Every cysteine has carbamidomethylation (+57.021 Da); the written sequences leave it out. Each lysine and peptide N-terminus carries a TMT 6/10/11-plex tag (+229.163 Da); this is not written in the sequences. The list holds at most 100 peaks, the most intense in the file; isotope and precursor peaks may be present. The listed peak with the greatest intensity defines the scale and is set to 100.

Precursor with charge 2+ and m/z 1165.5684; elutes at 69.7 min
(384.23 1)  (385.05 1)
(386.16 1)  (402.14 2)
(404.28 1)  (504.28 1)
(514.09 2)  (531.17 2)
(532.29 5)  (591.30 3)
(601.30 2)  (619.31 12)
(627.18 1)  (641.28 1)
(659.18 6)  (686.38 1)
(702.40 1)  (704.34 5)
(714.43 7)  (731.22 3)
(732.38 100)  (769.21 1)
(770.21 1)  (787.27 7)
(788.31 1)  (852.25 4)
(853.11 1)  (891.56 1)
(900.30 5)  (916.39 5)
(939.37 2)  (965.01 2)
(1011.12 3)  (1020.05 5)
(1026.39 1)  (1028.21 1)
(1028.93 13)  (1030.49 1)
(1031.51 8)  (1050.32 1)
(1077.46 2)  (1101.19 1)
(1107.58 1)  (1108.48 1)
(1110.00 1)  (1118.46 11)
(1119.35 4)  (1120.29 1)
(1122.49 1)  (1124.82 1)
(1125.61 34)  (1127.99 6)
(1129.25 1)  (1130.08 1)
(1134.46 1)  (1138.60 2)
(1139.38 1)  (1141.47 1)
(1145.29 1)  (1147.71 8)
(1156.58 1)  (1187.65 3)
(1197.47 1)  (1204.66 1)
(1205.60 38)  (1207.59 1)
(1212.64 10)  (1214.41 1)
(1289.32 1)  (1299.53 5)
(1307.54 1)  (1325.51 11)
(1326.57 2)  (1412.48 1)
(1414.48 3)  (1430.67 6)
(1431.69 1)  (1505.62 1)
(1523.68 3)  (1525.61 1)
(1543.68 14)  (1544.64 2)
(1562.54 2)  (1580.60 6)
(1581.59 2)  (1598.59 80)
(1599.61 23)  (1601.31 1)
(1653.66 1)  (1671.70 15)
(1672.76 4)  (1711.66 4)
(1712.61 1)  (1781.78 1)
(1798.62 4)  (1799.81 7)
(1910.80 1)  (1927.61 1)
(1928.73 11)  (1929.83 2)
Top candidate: SSQSLPSDSSPQLQQEQPTG, 0.99
Chemical formula: C93[13C]4H157N26[15N]O39
Backbone bonds with an ion: 12 of 19
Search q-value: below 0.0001
Protein: Synaptojanin-1 (Synj1, Q8CHC4)
Organism: Mus musculus
Precursor neutral mass: 2329.122 Da
Order taken from the database: S1-Q3, P6-S7, P11-Q12, Q17-G20
Peak assignments: 402.14 is y4+ | 532.29 is b3+ | 591.30 is a4+ | 601.30 is b4-H2O+ | 619.31 is b4+ | 659.18 is y6+ | 704.34 is a5+ | 714.43 is b5-H2O+ | 732.38 is b5+ | 787.27 is y7+ | 788.31 is y7+ iso1 | 900.30 is y8+ | 916.39 is b7+ | 1031.51 is b8+ | 1118.46 is b9+ | 1119.35 is b9+ iso1 | 1125.61 is y10+ | 1187.65 is b10-H2O+ | 1205.60 is b10+ | 1212.64 is y11+ | 1299.53 is y12+ | 1414.48 is y13+ | 1430.67 is b12+ | 1431.69 is b12+ iso1 | 1543.68 is b13+ | 1544.64 is b13+ iso1 | 1580.60 is y15-H2O+ | 1598.59 is y15+ | 1599.61 is y15+ iso1 | 1671.70 is b14+ | 1672.76 is b14+ iso1 | 1711.66 is y16+ | 1712.61 is y16+ iso1 | 1798.62 is y17+ | 1799.81 is b15+ | 1928.73 is b16+ | 1929.83 is b16+ iso1

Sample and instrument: Source species: Mus musculus. The digestion used trypsin. Fragmentation was carried out by CID. The fragment scans are low resolution (about ±0.5 m/z).